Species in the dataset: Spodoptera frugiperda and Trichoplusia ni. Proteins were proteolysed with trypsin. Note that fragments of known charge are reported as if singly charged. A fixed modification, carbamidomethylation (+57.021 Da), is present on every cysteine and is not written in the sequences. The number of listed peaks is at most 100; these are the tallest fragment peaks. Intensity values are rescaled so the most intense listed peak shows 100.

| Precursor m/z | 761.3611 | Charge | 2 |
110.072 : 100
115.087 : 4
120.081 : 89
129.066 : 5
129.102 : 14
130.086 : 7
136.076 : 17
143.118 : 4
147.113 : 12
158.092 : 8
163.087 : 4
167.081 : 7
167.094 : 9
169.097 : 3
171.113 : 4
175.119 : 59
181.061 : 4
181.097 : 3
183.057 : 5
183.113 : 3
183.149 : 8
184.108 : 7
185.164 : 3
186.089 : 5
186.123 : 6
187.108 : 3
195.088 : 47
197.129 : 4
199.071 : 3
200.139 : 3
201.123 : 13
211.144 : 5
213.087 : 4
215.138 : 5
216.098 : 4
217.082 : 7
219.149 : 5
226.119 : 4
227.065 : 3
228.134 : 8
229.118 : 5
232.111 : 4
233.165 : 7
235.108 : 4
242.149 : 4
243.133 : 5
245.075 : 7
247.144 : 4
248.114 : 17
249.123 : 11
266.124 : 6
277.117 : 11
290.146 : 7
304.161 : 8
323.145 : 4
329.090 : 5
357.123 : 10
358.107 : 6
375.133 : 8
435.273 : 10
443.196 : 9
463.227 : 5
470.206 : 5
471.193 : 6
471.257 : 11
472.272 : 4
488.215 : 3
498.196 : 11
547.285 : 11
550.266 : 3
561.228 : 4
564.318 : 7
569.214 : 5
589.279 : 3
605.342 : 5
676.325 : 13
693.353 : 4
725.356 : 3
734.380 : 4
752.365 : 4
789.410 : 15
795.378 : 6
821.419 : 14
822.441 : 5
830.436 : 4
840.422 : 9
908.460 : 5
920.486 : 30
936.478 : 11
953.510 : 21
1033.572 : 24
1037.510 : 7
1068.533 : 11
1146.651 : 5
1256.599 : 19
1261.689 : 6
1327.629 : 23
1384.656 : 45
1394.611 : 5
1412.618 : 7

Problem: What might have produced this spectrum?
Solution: HGAGMDLFEFIER
Match confidence: 99%

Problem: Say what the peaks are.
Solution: 175.119 [y1+], 304.161 [y2+], 564.318 [y4+], 693.353 [y5+], 840.422 [y6+], 953.510 [y7+], 1068.533 [y8+], 1256.599 [y10+], 1327.629 [y11+], 1384.656 [y12+], 195.088 [b2+], 266.124 [b3+], 323.145 [b4+], 569.214 [b6+], 158.092 [y1-NH3+], 547.285 [y4-NH3+], 676.325 [y5-NH3+], 936.478 [y7-NH3+], 248.114 [b3-H2O+], 167.094 [a2+], 129.066 [GA internal], 186.089 [GAG internal], 201.123 [DL-CO internal], 215.138 [IE-CO internal], 229.118 [DL internal], 243.133 [IE internal], 249.123 [FE-CO internal], 277.117 [FE internal], 375.133 [AGMD internal], 110.072 [imm(H)], 120.081 [imm(F)]

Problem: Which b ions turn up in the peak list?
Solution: b2, b3, b4 and b6.

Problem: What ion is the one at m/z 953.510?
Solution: The ion at m/z 953.510 is y7+, corresponding to the last 7 residues (LFEFIER), charge 1+.

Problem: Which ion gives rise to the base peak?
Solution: m/z 110.072 is labelled imm(H), which refers to the immonium ion of histidine.